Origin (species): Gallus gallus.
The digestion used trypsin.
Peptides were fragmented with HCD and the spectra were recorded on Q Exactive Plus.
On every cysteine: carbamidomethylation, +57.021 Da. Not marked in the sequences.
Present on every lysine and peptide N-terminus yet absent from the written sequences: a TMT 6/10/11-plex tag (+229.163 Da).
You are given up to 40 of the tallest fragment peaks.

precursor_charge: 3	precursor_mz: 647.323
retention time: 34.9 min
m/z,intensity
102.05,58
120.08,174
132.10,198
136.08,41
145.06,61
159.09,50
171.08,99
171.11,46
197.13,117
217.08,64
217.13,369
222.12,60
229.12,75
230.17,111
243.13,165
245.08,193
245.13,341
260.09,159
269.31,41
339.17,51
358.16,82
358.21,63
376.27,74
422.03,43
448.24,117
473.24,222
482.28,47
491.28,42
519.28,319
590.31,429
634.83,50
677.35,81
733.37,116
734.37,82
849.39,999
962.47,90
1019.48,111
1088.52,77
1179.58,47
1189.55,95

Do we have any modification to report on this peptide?
Modifications to report: none.

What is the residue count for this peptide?
Residues: 17.

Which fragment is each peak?
132.10 (y1) | 733.37 (y6) | 448.24 (b2) | 519.28 (b3) | 590.31 (b4) | 677.35 (b5) | 734.37 (b6) | 849.39 (b7) | 962.47 (b8) | 243.13 (y2-H2O) | 358.16 (y3-H2O) | 1088.52 (b10-H2O) | 491.28 (a3) | 145.06 (SG internal) | 171.11 (LG internal) | 217.08 (DE-CO internal) | 217.13 (PF-CO internal) | 229.12 (DL internal) | 245.08 (DE internal) | 245.13 (PF internal) | 260.09 (SGD internal) | 358.21 (PFL internal) | 473.24 (PFLD internal) | 102.05 (Imm-E) | 120.08 (Imm-F) | 230.17 (whole tag)

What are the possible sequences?
SMAASGDLGSTPFLDEL (confidence 0.99)

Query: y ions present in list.
y1 and y6.

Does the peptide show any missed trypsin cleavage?
It has none.